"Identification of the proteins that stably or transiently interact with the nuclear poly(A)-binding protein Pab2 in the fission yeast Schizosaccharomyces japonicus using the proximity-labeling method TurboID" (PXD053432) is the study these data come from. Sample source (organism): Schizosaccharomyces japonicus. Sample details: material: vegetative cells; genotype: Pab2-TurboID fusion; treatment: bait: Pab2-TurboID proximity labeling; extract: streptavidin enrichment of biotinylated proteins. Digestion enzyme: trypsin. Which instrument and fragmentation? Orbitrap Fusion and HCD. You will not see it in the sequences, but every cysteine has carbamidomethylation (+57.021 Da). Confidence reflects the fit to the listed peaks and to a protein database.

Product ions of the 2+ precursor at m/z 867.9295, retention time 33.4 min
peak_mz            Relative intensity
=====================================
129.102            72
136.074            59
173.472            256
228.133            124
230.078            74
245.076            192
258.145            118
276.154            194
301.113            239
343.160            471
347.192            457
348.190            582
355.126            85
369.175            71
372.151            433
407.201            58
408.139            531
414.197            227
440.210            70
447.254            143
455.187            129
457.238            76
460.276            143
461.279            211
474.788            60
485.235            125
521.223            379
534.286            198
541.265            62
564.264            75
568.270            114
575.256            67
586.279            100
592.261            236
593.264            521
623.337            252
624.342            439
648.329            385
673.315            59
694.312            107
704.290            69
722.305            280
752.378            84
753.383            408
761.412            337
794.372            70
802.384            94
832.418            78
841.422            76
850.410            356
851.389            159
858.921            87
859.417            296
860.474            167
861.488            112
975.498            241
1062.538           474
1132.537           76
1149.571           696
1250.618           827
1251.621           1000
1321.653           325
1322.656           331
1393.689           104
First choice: INDAATSSDVLNSVSNK
Estimated confidence: 99%
Modifications: none | Calculated mass: 1733.8432 Da | Intensity explained: 56% | Bond coverage: 13 of 16 | Source protein: Putative zinc-finger domain-containing protein (red1, B6K7Q2) | Taxon: Schizosaccharomyces japonicus | Neutral mass: 1733.844 Da
Assignments:
m/z 129.10: y1-H2O
m/z 228.13: b2
m/z 230.08: int(ND)
m/z 301.11: int(NDA)
m/z 343.16: b3
m/z 348.19: y3
m/z 372.15: int(NDAA)
m/z 414.20: b4
m/z 447.25: y4
m/z 457.24: a5
m/z 485.24: b5
m/z 534.29: y5
m/z 568.27: b6-H2O
m/z 586.28: b6
m/z 648.33: y6
m/z 673.32: b7
m/z 761.41: y7
m/z 802.38: y16-H2O++
m/z 858.92: p-H2O++
m/z 859.42: p-NH3++
m/z 860.47: y8
m/z 975.50: y9
m/z 1062.54: y10
m/z 1132.54: y11-NH3
m/z 1149.57: y11
m/z 1250.62: y12
m/z 1251.62: y12 isotope
m/z 1321.65: y13
m/z 1322.66: y13 isotope